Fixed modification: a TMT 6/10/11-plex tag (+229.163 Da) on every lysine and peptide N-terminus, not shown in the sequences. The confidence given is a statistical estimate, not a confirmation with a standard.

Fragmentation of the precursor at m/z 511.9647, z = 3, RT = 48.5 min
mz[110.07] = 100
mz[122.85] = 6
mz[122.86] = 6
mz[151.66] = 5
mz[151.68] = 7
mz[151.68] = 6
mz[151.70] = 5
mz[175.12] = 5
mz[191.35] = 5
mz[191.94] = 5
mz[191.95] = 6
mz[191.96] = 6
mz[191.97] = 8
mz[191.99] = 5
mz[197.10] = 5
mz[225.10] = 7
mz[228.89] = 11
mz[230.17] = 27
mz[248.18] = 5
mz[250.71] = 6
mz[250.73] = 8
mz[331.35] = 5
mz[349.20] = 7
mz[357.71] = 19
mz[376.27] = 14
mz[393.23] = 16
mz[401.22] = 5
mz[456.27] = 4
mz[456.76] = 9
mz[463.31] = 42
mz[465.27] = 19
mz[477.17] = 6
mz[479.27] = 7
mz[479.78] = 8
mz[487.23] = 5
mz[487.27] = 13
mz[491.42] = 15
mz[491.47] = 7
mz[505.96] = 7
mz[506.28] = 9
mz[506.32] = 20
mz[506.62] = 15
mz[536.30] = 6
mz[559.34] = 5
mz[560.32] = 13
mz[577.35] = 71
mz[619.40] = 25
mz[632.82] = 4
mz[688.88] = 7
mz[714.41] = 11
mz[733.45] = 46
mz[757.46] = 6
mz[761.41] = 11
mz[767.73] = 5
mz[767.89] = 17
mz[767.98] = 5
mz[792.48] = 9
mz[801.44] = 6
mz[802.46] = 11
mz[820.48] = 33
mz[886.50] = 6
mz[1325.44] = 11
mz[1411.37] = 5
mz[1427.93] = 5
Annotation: y1 +K (376.27) | y2 +S (463.31) | y3 +N (577.35) | y4 +H (714.41) | y4++ (357.71) | y5 +S (801.44) | y5++ (401.22) | b1 +Y (393.23) | b2 +L (506.32) | b3 +I (619.40) | b4 +N (733.45) | b5 +S (820.48) | b6++ +H (479.27) | b7++ +N (536.30) | y3-H2O (559.34) | y3-NH3 (560.32) | y4-NH3++ (349.20) | b5-H2O (802.46) | a5 (792.48) | parent-H2O+++ (505.96) | parent-NH3+++ (506.28) | internal SH-CO (197.10) | internal SH (225.10) | H immonium (110.07) | whole tag (230.17) | b6++ 13C (479.78)
Best hit: YLINSHNSK - 0.99
Modified residues: only the fixed ones | Calculated mass: 1532.8717 Da | Precursor mass error: +0.4 ppm | Intensity explained: 65% | Backbone bonds with an ion: 8 of 8 | Species: Lacticaseibacillus rhamnosus | Measured neutral mass: 1532.872 Da | Order not shown by the fragments: none

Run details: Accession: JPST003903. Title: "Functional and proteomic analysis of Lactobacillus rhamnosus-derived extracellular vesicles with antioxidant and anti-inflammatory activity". Sample origin: Lacticaseibacillus rhamnosus. Recorded for this sample: strain: BS-Pro-8 (KCTC 15876BP); material: bacterial vesicles (extracellular vesicles and cell-derived vesicles, pooled); method: TMT 6-plex, nano-LC C18, Orbitrap Exploris 480; tmt channels: extracellular vesicles and cell-derived vesicles. Protease: trypsin. Method used for fragmentation: HCD.